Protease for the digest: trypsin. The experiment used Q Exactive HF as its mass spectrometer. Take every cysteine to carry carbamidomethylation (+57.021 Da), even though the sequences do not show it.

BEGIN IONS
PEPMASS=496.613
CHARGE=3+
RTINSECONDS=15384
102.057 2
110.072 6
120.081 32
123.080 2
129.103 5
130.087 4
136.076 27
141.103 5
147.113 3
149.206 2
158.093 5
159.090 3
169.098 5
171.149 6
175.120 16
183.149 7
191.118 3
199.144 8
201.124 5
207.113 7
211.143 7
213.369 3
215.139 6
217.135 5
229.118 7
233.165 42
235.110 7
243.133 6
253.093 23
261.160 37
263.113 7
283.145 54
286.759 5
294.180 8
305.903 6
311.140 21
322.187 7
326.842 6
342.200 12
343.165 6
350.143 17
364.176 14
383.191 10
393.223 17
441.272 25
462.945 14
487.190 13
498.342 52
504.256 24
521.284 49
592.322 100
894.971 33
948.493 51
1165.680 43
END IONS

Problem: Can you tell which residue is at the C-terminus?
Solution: Residue: arginine (R).

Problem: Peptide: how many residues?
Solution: 13 amino acid residues.

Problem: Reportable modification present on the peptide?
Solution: No, nothing to report.

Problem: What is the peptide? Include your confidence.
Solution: VVELVENLAQAFR
Confidence: 0.99

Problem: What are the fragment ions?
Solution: 175.120 [y1+], 322.187 [y2+], 393.223 [y3+], 521.284 [y4+], 592.322 [y5+], 948.493 [y8+], 199.144 [b2+], 441.272 [b4+], 158.093 [y1-NH3+], 504.256 [y4-NH3+], 171.149 [a2+], 342.200 [int(VEL)], 343.165 [int(VEN)], 102.057 [immonium E], 120.081 [immonium F]

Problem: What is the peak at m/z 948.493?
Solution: Peak at m/z 948.493, assigned y8+: the last 8 residues (ENLAQAFR), charge 1+.

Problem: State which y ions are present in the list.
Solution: y1, y2, y3, y4, y5 and y8.

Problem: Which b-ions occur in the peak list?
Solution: b2 and b4.